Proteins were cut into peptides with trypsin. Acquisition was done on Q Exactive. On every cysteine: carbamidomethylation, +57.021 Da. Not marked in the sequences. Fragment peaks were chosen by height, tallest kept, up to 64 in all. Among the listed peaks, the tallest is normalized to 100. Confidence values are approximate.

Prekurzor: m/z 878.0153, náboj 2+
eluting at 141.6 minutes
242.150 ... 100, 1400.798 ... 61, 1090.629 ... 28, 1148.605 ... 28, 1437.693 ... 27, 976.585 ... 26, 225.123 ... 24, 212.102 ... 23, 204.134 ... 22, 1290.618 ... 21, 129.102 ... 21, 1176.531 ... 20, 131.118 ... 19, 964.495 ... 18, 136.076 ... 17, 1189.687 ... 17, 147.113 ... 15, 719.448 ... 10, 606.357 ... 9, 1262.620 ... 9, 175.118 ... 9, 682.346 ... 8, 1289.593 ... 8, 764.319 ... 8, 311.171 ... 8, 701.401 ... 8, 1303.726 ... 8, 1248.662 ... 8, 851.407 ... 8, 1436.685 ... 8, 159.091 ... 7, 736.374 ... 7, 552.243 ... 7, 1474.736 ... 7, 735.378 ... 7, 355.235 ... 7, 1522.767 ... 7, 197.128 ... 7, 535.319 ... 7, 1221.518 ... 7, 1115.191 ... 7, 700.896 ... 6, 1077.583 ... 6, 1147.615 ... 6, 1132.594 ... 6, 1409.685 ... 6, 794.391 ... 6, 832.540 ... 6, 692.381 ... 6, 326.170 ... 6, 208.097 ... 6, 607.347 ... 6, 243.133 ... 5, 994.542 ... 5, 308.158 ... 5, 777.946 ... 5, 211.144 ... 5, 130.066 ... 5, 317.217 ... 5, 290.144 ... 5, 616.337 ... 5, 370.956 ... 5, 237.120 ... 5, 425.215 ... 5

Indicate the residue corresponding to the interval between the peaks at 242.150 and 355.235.
It works out to 113.085, which fits leucine or isoleucine (L/I) (residue mass 113.084).

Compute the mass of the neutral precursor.
1754.016 Da, the result of (m/z minus 1.00728) times 2.

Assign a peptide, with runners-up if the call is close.
LQIPNVNGSLLAQFLK
Conf.: 99%

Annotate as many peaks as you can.
129.102 -> y1-H2O; 147.113 -> y1; 211.144 -> int(IP); 212.102 -> int(PN); 225.123 -> b2-NH3; 242.150 -> b2; 311.171 -> int(PNV); 355.235 -> b3; 425.215 -> int(PNVN); 535.319 -> y4; 606.357 -> y5; 692.381 -> y13-NH3++; 700.896 -> y13++; 701.401 -> y13++ isotope; 719.448 -> y6; 832.540 -> y7; 976.585 -> y9; 1090.629 -> y10; 1189.687 -> y11; 1303.726 -> y12; 1400.798 -> y13

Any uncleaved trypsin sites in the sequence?
No missed cleavages.

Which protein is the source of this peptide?
IPO7 (MEDL_3039, A0A8S3PUA7), residues 802 to 817; the same sequence is also encoded elsewhere (other genes: 1).

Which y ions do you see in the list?
y1, y4, y5, y6, y7, y9, y10, y11, y12 and y13.

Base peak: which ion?
The peak at m/z 242.150 is the ion b2, which here means the first 2 residues (LQ), charge 1+.